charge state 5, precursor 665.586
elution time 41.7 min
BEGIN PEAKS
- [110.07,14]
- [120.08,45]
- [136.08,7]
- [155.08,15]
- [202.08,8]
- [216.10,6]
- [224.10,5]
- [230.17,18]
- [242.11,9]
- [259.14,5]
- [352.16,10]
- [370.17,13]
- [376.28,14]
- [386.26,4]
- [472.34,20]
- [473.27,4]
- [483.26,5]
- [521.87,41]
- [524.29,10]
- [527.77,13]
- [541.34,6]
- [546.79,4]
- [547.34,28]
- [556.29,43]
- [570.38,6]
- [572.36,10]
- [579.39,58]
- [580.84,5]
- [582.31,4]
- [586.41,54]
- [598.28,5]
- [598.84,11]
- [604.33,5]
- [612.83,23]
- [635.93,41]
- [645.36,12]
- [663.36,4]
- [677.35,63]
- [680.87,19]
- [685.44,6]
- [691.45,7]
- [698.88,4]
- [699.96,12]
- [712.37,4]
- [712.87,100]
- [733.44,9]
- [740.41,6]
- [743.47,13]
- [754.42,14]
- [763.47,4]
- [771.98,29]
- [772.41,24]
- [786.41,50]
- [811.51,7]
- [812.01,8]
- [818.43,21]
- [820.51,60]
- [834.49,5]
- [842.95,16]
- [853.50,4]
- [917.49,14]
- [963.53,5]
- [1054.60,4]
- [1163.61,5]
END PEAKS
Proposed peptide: (tmt)-GGM(ox)IVDVHGIEAFLPGSQIDVK(tmt)PIK(tmt) - firm
Matched intensity: 81%
Bond coverage: 18 of 24
Measured neutral mass: 3322.894 Da
Residues the ladder does not order: G1-I4, V5-D6, H8-G9, P23-I24
Assigned peaks: 110.07 is Imm-H | 120.08 is Imm-F | 155.08 is int PG | 216.10 is int SQ | 224.10 is int PGS-H2O | 230.17 is intact tag | 242.11 is int PGS | 352.16 is int DVH | 370.17 is int PGSQ | 376.28 is y1 | 472.34 is y4++ | 483.26 is int PGSQI | 521.87 is y5++ | 547.34 is y11+++ | 556.29 is b9++ | 570.38 is y6-H2O++ | 572.36 is int DVK(tmt) | 579.39 is y6++ | 586.41 is y3 | 598.28 is int PGSQID | 604.33 is b4 | 612.83 is b10++ | 635.93 is y7++ | 677.35 is b11++ | 685.44 is int IDVK(tmt) | 691.45 is y8-NH3++ | 699.96 is y8++ | 712.87 is b12++ | 743.47 is y9++ | 763.47 is y10-NH3++ | 771.98 is y10++ | 786.41 is b13++ | 818.43 is b6 | 820.51 is y11++ | 842.95 is b14++ | 853.50 is b7-CH4SO | 917.49 is b7

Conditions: Material from Chryseobacterium sp. P567 was analysed. Sample details: strain: WX1; material: cells; time: 24 h; medium: doxycycline degradation medium. Digestion was done with trypsin. Fragment spectra were generated by HCD and measured on Orbitrap Exploris 480.